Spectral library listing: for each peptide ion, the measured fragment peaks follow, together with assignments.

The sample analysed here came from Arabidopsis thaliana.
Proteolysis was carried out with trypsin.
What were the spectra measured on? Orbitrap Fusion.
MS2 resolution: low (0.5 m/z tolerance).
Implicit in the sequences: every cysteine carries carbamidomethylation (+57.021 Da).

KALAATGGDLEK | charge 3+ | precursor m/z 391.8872
129.11 425 y_1-18
130.07 249
147.16 334 y_1
149.02 999
155.02 253
157.04 207
167.11 90
175.04 256
183.08 195 b_2-17
185.08 191
200.06 126
221.22 202
230.03 339
240.24 163
243.12 194
244.21 77
247.15 92
249.07 216
256.05 232
258.08 346
266.85 128
269.60 131
271.16 114
273.09 86
275.99 348 y_2
286.14 91
295.22 188 b_3-18
296.25 158
313.30 301 b_3
314.26 130
315.22 164
327.28 246
339.21 121
341.15 93
342.29 84
343.23 165
356.31 78 a_4
365.24 93
366.19 96
367.26 208 b_4-17
384.28 941 b_4
385.19 167 b_4+i
386.38 114
389.27 350 y_3
396.26 89
403.22 206
426.29 100
427.24 241
437.31 105 b_5-18
454.28 80
455.26 696 b_5
456.28 87 b_5+i
504.34 175 y_4
516.30 470
561.34 226 y_5
562.42 104 y_5+i
568.47 133
618.27 703 y_6
619.34 164 y_6+i
719.44 163 y_7
750.33 143
767.44 113 b_9-18
772.44 137
843.42 240
Match probability: 0.99

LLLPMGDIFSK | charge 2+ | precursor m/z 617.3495
171.06 117
175.18 73
192.90 108
199.09 626 a_2
201.12 172
227.15 581 b_2
229.10 95
291.14 89
321.06 83
327.16 113
349.22 273
381.24 107 y_3
385.20 123
401.17 249
402.48 158
412.20 89
413.26 87
443.30 78
446.28 82
447.67 166
448.27 155
468.14 87
486.17 141
494.35 96 y_4
496.34 81
502.91 103
504.59 142
514.15 190
519.40 109
532.14 83
574.37 143
577.49 117
598.61 84
599.23 735
600.24 150
608.21 82
623.26 93
626.84 118
661.42 87
662.64 77
666.33 222 y_6
667.47 109 y_6+i
676.34 95
697.12 118
705.40 79
749.49 116
757.26 86
766.33 113
774.37 73
797.44 322 y_7
798.34 97 y_7+i
800.96 87
815.56 85
830.59 95
893.57 186
894.47 999 y_8
895.42 283 y_8+i
1007.55 300 y_9
1008.57 82 y_9+i
1041.21 137
1042.36 91
1120.64 86 y_10
1211.39 145
1212.48 85
Match probability: 0.99